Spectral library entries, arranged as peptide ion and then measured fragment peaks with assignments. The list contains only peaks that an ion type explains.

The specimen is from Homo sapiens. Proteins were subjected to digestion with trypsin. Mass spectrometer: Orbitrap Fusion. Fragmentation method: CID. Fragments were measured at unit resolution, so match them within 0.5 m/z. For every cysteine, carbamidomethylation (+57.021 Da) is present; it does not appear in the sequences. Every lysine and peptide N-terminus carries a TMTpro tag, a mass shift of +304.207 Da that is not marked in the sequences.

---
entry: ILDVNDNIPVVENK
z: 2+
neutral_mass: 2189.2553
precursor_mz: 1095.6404
mass_to_charge: [418.30, 451.37, 531.35, 565.42, 646.40, 647.40, 694.52, 695.47, 745.53, 746.54, 793.58, 794.51, 859.55, 860.60, 974.67, 975.66, 989.68, 990.62, 1102.79, 1173.83, 1183.66, 1184.78, 1201.77, 1202.73, 1216.82, 1217.83, 1397.88, 1398.84, 1445.93, 1446.88, 1496.97, 1497.98, 1527.92, 1545.02, 1546.00, 1626.01, 1627.01, 1739.93, 1773.13]
height: [0.080, 0.082, 0.074, 0.156, 0.311, 0.084, 0.184, 0.065, 0.112, 0.049, 0.171, 0.052, 0.089, 0.048, 0.329, 0.179, 1.000, 0.588, 0.050, 0.076, 0.037, 0.053, 0.788, 0.591, 0.265, 0.180, 0.142, 0.092, 0.081, 0.085, 0.077, 0.069, 0.041, 0.156, 0.156, 0.056, 0.051, 0.041, 0.060]
assignment: ["b1+", "y1+", "b2+", "y2+", "b3+", "b3+ iso1", "y3+", "y3+ iso1", "b4+", "b4+ iso1", "y4+", "y4+ iso1", "b5+", "b5+ iso1", "b6+", "b6+ iso1", "y6+", "y6+ iso1", "y7+", "a8+", "b8-H2O+", "b8-NH3+", "b8+", "b8+ iso1", "y8+", "y8+ iso1", "b10+", "b10+ iso1", "y10+", "y10+ iso1", "b11+", "b11+ iso1", "y11-NH3+", "y11+", "y11+ iso1", "b12+", "b12+ iso1", "b13+", "y13+"]
Match probability: 0.99

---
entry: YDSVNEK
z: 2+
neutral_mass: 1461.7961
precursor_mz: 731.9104
mass_to_charge: [440.36, 451.29, 452.27, 468.36, 580.35, 583.32, 584.31, 670.37, 694.40, 723.13, 769.37, 793.39, 880.54, 881.53, 883.49, 995.58, 996.63, 1012.54]
height: [0.156, 0.366, 0.099, 0.243, 0.187, 0.859, 0.189, 0.133, 0.290, 0.964, 0.161, 0.089, 1.000, 0.224, 0.126, 0.316, 0.153, 0.368]
assignment: ["a1+", "y1+", "y1+ iso1", "b1+", "y2+", "b2+", "b2+ iso1", "b3+", "y3+", "p-H2O++", "b4+", "y4+", "y5+", "y5+ iso1", "b5+", "y6+", "y6+ iso1", "b6+"]
Match probability: 0.99